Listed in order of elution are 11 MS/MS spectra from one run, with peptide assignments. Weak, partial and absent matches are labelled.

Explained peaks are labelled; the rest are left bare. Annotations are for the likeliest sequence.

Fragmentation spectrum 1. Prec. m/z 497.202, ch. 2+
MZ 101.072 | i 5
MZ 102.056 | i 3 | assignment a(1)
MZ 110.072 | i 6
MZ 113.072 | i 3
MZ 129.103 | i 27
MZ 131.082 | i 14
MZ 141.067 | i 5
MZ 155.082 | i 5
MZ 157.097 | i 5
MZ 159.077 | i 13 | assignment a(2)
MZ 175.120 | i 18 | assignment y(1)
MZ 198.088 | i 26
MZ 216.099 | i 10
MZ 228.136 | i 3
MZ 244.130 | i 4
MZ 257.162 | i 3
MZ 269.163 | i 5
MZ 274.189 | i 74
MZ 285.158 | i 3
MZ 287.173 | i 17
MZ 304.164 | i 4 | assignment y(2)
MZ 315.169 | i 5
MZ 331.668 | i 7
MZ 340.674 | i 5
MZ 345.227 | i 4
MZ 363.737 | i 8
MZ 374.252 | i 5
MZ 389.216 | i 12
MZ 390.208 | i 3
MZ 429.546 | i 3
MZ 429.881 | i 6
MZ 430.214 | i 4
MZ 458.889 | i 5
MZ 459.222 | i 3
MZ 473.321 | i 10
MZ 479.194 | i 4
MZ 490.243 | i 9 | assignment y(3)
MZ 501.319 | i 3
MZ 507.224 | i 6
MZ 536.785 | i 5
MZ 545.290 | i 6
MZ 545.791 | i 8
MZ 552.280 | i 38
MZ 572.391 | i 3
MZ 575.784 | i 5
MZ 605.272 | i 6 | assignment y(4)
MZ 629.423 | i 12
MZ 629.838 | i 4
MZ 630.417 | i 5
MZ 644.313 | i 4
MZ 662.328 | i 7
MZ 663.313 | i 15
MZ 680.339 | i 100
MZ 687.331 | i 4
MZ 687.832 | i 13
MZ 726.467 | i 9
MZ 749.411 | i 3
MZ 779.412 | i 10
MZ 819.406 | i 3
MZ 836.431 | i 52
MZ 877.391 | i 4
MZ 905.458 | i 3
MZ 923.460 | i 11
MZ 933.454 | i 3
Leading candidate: EGSDDWER
Estimated confidence: 0.90
Probable co-eluting peptide: ASGVQYDVR/2 at m/z 497.75, with b(3) (216.099) | y(2) (274.189) | b(4) (315.169) | y(3) (389.216) | y(4) (552.280) | y(5) (680.339) | y(7) (836.431) | y(8) (923.460)

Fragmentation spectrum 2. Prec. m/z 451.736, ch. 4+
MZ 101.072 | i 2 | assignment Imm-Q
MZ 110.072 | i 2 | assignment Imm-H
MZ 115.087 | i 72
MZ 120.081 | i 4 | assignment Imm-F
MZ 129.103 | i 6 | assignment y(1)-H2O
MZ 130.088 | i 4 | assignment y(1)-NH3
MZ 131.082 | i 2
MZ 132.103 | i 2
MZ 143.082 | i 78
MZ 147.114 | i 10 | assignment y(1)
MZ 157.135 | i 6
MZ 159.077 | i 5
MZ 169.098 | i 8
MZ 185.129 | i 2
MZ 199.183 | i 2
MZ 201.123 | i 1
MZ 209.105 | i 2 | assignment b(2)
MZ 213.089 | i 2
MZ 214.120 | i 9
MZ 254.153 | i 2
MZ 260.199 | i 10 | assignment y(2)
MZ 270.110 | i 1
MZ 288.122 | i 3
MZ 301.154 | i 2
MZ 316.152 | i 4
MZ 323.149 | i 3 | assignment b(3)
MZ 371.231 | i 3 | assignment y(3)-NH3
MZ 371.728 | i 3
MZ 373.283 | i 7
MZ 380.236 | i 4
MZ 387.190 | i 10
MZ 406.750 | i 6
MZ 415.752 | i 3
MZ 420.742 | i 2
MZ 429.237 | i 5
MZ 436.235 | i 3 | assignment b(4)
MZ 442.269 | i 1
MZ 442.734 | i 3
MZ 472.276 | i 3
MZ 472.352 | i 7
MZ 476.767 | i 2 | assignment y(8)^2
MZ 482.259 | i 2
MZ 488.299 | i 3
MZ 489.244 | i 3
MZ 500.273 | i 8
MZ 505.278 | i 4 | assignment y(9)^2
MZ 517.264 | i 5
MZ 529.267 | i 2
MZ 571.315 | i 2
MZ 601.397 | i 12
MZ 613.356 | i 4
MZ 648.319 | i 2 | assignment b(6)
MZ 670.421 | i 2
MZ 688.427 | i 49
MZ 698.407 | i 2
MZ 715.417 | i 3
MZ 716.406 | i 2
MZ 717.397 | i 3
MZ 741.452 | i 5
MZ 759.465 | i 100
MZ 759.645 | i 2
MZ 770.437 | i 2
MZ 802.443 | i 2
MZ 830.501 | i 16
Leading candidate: AHNIPDFGPDSKHQIK
Estimated confidence: 0.90
Probable co-eluting peptide: AAASEVILK/2 at m/z 451.27, with b(2) (143.082) | b(3) (214.120) | b(4) (301.154) | y(3) (373.283) | y(4) (472.352) | b(6) (529.267) | y(5) (601.397) | y(6) (688.427) | y(7) (759.465) | y(8) (830.501)

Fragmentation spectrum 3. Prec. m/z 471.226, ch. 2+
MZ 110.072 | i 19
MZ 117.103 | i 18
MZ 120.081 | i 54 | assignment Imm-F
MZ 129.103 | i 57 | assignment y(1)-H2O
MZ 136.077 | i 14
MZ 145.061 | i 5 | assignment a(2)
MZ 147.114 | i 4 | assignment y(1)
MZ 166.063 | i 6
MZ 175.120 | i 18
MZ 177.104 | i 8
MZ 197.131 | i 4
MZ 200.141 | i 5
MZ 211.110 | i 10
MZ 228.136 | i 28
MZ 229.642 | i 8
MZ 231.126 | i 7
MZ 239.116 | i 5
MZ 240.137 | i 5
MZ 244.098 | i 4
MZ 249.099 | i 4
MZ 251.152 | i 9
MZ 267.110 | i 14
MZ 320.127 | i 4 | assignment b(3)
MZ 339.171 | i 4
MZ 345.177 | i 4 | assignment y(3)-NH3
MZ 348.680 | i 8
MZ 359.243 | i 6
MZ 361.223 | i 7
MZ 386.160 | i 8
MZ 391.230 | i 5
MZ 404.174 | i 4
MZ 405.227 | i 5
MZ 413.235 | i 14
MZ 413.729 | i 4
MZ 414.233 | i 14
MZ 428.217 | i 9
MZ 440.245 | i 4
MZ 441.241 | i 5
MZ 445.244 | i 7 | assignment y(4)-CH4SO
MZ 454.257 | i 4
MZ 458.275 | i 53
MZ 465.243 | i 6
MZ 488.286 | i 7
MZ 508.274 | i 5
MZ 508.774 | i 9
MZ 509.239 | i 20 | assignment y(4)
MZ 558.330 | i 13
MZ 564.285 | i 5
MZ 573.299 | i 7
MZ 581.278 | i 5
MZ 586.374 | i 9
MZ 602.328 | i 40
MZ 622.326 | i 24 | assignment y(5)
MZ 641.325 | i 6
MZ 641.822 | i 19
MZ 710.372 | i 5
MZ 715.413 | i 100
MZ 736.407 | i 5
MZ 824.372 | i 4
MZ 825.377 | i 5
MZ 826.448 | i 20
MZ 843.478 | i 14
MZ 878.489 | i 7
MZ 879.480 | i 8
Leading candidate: DGFLM(ox)QSK
Estimated confidence: 0.90
Probable co-eluting peptide: KHEHYEKPSVR/3 at m/z 470.58, with y(1) (175.120) | y(3) (361.223) | y(4) (458.275) | y(6) (715.413) | b(6) (824.372)

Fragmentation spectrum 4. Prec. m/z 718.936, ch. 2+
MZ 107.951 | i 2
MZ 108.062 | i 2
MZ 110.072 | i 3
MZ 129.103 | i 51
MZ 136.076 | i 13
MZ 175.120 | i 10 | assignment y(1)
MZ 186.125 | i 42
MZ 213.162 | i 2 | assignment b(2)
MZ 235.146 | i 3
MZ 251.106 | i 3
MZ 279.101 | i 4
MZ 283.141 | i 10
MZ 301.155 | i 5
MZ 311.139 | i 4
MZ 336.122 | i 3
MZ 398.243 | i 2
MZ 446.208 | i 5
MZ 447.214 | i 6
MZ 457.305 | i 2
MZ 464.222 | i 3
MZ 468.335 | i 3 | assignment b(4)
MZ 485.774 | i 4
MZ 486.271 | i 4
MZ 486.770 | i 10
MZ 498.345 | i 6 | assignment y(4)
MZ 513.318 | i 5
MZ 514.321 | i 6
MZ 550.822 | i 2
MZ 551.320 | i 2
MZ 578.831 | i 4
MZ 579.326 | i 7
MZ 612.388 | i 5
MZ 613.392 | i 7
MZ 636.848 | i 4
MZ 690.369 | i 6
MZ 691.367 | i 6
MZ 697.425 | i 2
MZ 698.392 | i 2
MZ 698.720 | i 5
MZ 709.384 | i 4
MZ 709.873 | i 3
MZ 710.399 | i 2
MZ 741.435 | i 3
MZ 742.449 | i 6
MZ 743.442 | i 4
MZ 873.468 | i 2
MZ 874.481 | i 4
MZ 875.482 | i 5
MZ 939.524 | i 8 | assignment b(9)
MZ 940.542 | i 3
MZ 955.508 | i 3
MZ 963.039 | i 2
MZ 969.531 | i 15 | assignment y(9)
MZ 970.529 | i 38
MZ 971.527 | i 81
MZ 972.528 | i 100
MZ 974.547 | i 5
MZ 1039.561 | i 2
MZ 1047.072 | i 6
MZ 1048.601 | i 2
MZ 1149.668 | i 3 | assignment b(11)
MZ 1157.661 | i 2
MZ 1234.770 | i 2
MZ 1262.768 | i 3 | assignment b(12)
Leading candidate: VLVRPSGTEPLIR
Estimated confidence: 0.90

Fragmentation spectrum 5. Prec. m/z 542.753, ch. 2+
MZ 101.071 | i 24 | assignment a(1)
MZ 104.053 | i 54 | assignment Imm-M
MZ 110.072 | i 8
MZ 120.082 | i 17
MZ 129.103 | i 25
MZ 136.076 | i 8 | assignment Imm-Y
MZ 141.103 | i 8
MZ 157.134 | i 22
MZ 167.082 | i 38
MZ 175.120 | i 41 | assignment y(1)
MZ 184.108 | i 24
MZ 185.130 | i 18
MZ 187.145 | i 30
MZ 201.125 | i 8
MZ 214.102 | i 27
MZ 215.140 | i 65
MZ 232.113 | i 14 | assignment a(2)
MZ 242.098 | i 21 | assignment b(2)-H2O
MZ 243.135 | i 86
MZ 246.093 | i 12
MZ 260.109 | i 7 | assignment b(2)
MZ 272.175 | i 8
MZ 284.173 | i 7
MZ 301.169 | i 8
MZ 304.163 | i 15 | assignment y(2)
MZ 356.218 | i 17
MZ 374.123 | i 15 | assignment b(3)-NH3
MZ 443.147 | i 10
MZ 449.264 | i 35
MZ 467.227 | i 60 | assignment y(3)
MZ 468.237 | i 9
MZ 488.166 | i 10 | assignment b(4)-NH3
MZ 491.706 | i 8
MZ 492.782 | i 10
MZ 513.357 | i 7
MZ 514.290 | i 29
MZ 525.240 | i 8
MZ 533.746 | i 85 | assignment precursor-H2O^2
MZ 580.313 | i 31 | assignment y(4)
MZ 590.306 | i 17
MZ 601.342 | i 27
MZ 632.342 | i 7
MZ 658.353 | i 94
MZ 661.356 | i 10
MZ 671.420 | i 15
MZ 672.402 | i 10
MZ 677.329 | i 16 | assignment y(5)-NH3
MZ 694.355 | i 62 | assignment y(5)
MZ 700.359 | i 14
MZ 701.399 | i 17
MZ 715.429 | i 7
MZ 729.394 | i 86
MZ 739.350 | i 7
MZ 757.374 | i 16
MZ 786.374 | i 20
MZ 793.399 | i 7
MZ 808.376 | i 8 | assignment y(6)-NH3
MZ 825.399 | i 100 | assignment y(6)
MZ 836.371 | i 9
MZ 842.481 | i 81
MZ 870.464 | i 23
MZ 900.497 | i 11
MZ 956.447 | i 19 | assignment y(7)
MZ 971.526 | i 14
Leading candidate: QMMNIYER
Estimated confidence: 0.99

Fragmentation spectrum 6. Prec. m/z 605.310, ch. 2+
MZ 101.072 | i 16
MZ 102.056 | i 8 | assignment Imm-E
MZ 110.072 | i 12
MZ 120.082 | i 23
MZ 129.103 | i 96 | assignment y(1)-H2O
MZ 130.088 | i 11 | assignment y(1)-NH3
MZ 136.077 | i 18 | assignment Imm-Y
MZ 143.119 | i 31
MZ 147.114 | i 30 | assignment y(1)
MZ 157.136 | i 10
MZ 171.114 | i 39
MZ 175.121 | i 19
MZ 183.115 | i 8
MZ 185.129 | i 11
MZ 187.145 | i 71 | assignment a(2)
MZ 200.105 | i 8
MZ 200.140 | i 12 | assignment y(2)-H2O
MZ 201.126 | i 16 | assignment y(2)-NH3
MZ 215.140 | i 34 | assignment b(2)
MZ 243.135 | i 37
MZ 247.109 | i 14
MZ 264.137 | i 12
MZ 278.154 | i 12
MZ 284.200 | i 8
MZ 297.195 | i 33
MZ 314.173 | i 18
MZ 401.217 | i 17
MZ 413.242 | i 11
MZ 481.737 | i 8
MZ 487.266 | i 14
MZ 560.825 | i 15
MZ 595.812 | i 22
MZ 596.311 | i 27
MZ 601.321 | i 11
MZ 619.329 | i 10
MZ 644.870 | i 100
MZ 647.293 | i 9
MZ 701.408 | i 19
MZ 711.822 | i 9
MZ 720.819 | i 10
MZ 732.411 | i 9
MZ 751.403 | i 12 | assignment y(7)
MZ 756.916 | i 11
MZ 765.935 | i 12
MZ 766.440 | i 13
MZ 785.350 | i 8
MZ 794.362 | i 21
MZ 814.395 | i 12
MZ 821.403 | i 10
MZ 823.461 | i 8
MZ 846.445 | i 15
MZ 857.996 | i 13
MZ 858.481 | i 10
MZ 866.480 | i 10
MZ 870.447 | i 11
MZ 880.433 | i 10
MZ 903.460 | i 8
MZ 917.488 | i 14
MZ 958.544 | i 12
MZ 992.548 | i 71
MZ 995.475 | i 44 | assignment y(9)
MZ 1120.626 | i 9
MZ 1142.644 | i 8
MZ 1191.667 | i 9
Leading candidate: TIDEAEGYLAK
Estimated confidence: 0.90

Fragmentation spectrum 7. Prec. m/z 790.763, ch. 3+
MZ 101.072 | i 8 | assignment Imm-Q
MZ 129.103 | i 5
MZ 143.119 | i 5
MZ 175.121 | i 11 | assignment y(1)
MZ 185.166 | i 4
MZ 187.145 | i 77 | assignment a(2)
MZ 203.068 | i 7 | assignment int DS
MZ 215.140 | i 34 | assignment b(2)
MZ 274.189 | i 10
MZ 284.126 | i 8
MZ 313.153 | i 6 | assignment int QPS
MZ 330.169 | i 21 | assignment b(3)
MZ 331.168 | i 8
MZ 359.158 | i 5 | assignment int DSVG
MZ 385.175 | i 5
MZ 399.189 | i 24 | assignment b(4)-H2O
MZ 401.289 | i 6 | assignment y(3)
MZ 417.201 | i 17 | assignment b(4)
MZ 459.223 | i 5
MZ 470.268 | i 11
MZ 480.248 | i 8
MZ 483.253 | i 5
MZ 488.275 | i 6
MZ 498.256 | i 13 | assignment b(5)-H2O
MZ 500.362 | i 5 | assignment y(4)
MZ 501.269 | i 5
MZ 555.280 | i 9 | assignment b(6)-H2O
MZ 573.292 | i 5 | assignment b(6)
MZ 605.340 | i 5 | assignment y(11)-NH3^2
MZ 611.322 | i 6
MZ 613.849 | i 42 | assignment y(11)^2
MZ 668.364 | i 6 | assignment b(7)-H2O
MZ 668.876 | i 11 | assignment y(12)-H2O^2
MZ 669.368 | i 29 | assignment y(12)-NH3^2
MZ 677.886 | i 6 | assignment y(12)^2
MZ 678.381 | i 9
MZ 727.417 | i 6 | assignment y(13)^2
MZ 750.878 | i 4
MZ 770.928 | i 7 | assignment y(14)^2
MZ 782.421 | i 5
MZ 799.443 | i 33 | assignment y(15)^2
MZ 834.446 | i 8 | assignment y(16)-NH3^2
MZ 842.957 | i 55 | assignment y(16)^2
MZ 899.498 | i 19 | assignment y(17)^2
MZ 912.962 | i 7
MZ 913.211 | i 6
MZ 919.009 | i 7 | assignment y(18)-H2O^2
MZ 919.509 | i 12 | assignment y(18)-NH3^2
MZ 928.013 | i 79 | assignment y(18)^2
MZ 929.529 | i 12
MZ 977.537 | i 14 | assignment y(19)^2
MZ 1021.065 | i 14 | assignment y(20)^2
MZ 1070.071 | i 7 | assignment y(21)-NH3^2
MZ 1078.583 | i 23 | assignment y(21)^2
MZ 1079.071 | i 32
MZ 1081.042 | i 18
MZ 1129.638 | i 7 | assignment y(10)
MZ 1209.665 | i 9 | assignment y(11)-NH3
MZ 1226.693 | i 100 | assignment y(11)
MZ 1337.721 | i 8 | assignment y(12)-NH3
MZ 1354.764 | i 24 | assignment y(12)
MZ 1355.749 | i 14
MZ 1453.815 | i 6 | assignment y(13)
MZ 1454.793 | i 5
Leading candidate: TLDSVGLSGSVQPSNGNKEVLIR
Estimated confidence: 0.99

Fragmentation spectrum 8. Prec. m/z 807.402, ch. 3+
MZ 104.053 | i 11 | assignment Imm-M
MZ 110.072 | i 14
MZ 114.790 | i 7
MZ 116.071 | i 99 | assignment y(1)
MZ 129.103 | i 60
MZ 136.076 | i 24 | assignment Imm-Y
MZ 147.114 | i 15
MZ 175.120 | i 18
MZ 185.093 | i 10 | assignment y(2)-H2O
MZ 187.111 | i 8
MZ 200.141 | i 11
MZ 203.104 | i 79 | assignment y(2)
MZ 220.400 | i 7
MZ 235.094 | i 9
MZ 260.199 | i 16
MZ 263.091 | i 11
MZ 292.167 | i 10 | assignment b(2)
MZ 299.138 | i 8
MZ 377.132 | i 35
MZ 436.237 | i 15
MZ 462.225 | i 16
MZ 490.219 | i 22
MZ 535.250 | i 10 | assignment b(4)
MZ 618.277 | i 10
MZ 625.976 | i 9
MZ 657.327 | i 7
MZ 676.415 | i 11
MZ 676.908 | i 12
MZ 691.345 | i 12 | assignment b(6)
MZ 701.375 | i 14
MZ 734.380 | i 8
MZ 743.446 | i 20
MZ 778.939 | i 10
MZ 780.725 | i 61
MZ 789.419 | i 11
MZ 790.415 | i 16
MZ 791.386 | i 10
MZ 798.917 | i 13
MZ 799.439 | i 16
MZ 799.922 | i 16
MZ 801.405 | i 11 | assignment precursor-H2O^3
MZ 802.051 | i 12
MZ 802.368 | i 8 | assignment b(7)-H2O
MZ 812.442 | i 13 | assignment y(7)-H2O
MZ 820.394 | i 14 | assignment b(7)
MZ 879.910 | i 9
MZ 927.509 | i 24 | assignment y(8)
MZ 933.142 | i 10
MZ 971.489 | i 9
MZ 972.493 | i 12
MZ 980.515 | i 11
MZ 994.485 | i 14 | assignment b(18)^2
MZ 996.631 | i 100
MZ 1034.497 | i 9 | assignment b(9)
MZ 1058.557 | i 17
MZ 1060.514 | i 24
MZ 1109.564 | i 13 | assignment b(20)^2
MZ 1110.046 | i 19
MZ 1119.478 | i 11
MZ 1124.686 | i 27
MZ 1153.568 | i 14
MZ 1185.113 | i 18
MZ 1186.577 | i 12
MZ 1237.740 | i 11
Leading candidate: YKQDGVELTGGDETPQRLMVSP
Estimated confidence: 0.90

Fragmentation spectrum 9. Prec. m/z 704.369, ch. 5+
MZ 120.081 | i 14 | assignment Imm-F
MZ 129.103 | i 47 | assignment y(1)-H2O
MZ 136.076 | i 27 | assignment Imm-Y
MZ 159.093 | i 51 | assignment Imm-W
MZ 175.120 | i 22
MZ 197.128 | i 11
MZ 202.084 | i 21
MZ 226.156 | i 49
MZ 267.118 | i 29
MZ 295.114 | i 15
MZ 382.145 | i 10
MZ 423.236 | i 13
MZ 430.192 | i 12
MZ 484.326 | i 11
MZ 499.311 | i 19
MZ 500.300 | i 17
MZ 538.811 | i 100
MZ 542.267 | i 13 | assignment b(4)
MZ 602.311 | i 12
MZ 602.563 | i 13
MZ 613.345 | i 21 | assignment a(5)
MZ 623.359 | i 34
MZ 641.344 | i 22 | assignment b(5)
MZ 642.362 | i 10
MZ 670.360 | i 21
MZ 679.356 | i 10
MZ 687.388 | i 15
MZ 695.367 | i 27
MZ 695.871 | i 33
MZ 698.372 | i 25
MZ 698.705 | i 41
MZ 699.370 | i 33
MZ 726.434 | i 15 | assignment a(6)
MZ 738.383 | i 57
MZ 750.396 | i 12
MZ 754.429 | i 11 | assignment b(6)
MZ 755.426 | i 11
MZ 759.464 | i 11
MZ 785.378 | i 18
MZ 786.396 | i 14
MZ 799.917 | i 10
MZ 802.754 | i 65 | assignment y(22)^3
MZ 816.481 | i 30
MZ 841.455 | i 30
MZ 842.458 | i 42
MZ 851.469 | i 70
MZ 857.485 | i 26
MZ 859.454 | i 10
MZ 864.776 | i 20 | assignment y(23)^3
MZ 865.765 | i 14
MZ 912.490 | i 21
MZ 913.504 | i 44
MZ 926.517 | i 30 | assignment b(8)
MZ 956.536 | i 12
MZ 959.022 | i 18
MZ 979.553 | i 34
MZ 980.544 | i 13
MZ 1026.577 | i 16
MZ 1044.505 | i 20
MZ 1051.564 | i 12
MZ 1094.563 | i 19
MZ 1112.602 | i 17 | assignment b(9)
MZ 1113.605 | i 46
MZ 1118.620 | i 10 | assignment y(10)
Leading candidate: QRQEVLTAWPTGKEVDFDEAVAYQKELPAAK
Estimated confidence: 0.60
Probable co-eluting peptide: SNIDYGGFAPVLR/2 at m/z 704.87, with y(1) (175.120) | b(2) (202.084) | y(4) (484.326) | y(7) (759.464) | y(8) (816.481) | y(9) (979.553)

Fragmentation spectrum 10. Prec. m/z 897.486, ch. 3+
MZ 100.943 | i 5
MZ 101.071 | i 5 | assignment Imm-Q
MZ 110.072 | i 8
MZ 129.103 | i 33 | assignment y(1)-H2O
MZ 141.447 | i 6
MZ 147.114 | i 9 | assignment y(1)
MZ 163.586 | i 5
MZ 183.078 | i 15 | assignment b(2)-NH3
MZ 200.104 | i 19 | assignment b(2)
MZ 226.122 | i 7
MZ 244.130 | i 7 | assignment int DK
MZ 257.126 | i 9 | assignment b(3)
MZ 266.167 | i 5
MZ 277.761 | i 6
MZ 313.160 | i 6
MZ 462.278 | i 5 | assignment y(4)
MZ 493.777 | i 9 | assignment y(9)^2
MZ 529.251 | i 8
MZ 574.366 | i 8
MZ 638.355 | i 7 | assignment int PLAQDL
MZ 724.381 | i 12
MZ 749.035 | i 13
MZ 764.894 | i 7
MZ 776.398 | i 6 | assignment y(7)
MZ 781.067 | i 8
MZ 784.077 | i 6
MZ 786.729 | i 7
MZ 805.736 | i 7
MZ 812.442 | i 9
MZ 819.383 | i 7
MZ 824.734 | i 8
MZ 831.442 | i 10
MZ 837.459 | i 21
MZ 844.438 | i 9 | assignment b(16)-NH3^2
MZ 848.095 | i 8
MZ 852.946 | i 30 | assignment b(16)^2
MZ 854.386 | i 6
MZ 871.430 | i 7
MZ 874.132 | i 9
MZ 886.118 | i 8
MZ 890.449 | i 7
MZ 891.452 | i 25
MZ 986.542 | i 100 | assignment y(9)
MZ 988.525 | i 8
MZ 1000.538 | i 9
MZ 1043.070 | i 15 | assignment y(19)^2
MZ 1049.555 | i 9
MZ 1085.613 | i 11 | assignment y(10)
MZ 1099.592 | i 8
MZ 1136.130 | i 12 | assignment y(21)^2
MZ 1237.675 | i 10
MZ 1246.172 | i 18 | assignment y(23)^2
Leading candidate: AQGYSVGKSLLEEDKVPLAQDLMAK
Estimated confidence: 0.90

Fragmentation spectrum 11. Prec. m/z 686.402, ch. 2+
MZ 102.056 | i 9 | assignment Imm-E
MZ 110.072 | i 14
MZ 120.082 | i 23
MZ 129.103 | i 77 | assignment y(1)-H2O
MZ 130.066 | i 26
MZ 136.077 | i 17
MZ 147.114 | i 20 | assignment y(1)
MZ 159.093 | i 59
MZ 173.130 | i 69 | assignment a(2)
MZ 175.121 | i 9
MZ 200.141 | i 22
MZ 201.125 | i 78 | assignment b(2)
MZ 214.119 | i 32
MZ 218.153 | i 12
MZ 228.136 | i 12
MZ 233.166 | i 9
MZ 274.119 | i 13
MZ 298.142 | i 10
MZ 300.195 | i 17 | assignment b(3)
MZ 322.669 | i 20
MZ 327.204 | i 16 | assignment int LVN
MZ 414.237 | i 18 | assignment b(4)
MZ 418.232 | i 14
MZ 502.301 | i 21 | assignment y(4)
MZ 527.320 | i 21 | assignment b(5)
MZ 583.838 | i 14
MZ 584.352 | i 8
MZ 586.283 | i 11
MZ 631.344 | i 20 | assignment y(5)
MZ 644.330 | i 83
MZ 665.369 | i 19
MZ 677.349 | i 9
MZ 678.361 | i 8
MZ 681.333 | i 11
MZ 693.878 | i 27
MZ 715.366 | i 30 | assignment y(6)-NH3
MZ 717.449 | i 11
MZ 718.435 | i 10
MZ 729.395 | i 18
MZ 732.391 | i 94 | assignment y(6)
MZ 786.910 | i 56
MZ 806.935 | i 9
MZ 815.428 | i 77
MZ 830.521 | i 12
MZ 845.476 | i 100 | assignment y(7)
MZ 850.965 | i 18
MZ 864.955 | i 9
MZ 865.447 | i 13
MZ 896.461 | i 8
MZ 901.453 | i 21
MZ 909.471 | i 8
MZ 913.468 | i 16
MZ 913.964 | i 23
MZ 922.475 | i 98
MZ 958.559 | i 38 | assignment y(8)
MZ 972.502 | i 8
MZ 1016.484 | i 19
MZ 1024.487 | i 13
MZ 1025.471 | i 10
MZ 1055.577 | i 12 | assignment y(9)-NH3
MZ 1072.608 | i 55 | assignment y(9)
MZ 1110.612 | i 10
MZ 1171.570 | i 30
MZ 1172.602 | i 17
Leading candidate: SLVNLITENQIK
Estimated confidence: 0.99

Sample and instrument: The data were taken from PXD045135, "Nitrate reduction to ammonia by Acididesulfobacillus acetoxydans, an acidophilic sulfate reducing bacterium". The sample analysed here came from Acididesulfobacillus acetoxydans. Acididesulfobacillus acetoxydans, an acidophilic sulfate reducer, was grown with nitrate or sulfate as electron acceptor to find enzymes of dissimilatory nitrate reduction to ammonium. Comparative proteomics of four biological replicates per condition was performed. Sample details: strain: DSM 29876; material: cells; medium: anoxic basal medium with glycerol and yeast extract; time: mid-exponential phase; treatment: sulfate as electron acceptor (20 mM sulfate). The proteins underwent trypsin digestion. Measured on Orbitrap Exploris 480 (HCD).